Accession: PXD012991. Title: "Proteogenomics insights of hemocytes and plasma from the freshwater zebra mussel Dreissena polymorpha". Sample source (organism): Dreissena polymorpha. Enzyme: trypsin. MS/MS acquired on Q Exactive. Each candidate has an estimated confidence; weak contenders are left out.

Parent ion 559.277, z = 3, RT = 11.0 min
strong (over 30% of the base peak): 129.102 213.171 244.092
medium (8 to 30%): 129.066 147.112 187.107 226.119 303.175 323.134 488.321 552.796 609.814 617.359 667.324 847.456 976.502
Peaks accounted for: 147.112 = y1 | 488.321 = y5 | 617.359 = y6 | 847.456 = y8 | 976.502 = y9 | 552.796 = y10(2+) | 609.814 = y11(2+) | 667.324 = y12(2+) | 129.066 = b2 | 244.092 = b3 | 129.102 = y1-H2O
Possible identities: {"AGDVDNKETEEGGVKK": "firm, 99%"}
Formula: C68H114N20O29 | Monoisotopic mass: 1674.8061 Da | Share of listed intensity explained: 69% | Bond coverage: 10 of 15 | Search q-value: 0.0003 | Order taken from the database: A1-G2, T9-E10, G12-K15